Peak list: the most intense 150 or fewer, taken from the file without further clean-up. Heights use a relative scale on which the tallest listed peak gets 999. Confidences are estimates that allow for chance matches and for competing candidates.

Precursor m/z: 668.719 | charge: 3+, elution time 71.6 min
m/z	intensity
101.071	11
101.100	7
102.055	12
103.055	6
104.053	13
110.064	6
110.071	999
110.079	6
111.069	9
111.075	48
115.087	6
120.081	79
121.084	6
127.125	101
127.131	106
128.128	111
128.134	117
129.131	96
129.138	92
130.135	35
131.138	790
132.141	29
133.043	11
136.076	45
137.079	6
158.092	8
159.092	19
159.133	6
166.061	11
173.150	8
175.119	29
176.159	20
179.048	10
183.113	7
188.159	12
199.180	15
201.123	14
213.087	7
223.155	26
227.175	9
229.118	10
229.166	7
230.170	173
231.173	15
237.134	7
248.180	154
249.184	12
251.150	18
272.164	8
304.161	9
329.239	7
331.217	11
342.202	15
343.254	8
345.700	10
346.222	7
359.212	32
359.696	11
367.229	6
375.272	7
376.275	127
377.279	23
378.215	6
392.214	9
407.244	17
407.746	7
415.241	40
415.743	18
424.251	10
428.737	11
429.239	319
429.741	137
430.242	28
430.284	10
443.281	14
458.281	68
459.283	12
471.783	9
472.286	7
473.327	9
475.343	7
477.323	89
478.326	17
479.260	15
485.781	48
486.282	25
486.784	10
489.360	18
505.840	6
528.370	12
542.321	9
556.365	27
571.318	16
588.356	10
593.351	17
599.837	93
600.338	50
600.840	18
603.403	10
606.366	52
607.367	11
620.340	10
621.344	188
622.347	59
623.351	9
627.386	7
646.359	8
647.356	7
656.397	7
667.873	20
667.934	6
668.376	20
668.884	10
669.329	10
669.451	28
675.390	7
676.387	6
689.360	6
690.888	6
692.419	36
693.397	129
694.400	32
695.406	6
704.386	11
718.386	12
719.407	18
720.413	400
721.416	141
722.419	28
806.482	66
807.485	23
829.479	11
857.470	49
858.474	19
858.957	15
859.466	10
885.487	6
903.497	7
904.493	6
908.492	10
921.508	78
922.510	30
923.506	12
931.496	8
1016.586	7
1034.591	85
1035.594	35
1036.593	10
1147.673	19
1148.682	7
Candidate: (+229.16)-EVYVHILDLSETK(+229.16), almost certain
PTMs: a TMT 6/10/11-plex tag on the N-terminus and a TMT 6/10/11-plex tag on K13
Calculated mass: 2003.1345 Da
Bonds covered: 12 of 12
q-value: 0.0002
Protein: Dehydrogenase/reductase 12-like a (dhrs12la, I3KBE8)
Location: 122-134
Protein's organism: Oreochromis niloticus
Measured neutral mass: 2003.135 Da
Order taken from the database: none
What each peak is:
  376.275 y1
  477.323 y2
  606.366 y3
  693.397 y4
  806.482 y5
  921.508 y6
  1034.591 y7
  1147.673 y8
  359.212 b1
  458.281 b2
  621.344 b3
  720.413 b4
  857.470 b5
  429.239 b5^2
  485.781 b6^2
  542.321 b7^2
  599.837 b8^2
  588.356 y3-18
  675.390 y4-18
  903.497 y6-18
  1016.586 y7-18
  690.888 b10-18^2
  331.217 a1
  430.284 a2
  593.351 a3
  692.419 a4
  829.479 a5
  183.113 int. LS-18
  199.180 int. IL-28
  201.123 int. LS
  223.155 int. HI-28
  227.175 int. IL
  229.118 int. LD
  237.134 int. VH
  251.150 int. HI
  342.202 int. ILD
  479.260 int. HILD
  102.055 E immonium
  110.071 H immonium
  136.076 Y immonium
  230.170 whole tag
  127.125 reporter ion
  127.131 reporter ion
  128.128 reporter ion
  128.134 reporter ion
  129.131 reporter ion
  129.138 reporter ion
  130.135 reporter ion
  131.138 reporter ion
  111.075 H immonium iso1
  132.141 reporter ion iso1
  137.079 Y immonium iso1
  231.173 whole tag iso1
  377.279 y1 iso1
  429.741 b5^2 iso1
  430.242 b5^2 iso2
  459.283 b2 iso1
  478.326 y2 iso1
  486.282 b6^2 iso1
  486.784 b6^2 iso2
  600.338 b8^2 iso1
  600.840 b8^2 iso2
  607.367 y3 iso1
  622.347 b3 iso1
  623.351 b3 iso2
  694.400 y4 iso1
  695.406 y4 iso2
  721.416 b4 iso1
  722.419 b4 iso2
  807.485 y5 iso1
  858.474 b5 iso1
  904.493 y6-18 iso1
  922.510 y6 iso1
  923.506 y6 iso2
  1035.594 y7 iso1
  1036.593 y7 iso2
  1148.682 y8 iso1

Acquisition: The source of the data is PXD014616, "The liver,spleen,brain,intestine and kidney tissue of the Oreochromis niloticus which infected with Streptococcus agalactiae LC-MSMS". The sample was taken from Oreochromis niloticus niloticus. Sample details: fraction: 10. Proteins were proteolysed with trypsin. MS instrument: Q Exactive | fragmentation: HCD.